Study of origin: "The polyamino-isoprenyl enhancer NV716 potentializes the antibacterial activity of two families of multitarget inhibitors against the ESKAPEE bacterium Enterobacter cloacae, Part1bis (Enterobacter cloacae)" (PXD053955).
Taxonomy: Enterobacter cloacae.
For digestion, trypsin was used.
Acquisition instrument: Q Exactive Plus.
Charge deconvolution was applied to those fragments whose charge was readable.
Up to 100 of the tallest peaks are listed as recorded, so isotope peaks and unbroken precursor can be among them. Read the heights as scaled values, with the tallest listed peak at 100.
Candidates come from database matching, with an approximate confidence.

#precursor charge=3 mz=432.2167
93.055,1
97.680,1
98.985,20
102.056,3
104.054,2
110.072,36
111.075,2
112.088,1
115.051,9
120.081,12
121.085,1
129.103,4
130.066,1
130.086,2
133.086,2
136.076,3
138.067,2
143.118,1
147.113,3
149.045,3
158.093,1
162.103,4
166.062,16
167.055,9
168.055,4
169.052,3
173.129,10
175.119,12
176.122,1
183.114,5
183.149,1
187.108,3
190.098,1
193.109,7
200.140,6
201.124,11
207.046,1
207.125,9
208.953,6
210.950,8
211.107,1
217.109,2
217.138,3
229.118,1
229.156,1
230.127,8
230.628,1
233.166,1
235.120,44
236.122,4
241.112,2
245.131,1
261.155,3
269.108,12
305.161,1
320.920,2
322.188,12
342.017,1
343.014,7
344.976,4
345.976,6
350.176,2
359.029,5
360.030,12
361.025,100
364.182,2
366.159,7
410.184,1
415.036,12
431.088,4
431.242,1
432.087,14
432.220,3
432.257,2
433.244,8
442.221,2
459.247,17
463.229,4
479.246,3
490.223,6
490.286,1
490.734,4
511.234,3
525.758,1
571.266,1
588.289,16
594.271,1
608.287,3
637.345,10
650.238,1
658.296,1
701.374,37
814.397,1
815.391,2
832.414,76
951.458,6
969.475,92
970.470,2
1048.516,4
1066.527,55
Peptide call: (+27.99)-SIPHMLEHFR
Confidence: uncertain, 50%
Not ruled out: S(+27.99)IPHMLEHFR - uncertain, 40%
The fragments leave the site open.
Measured neutral mass: 1293.628 Da
Interpreted peaks, assuming the first:
969.475 → y7
832.414 → y6
1066.527 → y8
235.120 → PH internal
701.374 → y5
110.072 → immonium H
459.247 → y3
588.289 → y4
120.081 → immonium F
175.119 → y1
322.188 → y2
269.108 → HM internal
201.124 → a2
207.125 → PH-CO internal
230.127 → y3++
366.159 → PHM internal
951.458 → y7-H2O
236.122 → PH internal 13C
1048.516 → y8-H2O
463.229 → b4
511.234 → HMLE internal
102.056 → immonium E
479.246 → IPHM internal
432.220 → precursor+++
608.287 → PHMLE internal
217.138 → ML-CO internal
104.054 → immonium M
241.112 → HM-CO internal
970.470 → y7 13C
442.221 → y3-NH3
815.391 → y6-NH3
111.075 → immonium H 13C
814.397 → y6-H2O
211.107 → b2-H2O
121.085 → immonium F 13C
229.118 → b2
176.122 → y1 13C
245.131 → ML internal
594.271 → b5
305.161 → y2-NH3
571.266 → y4-NH3
230.628 → y3++ 13C
158.093 → y1-NH3
112.088 → immonium R-NH3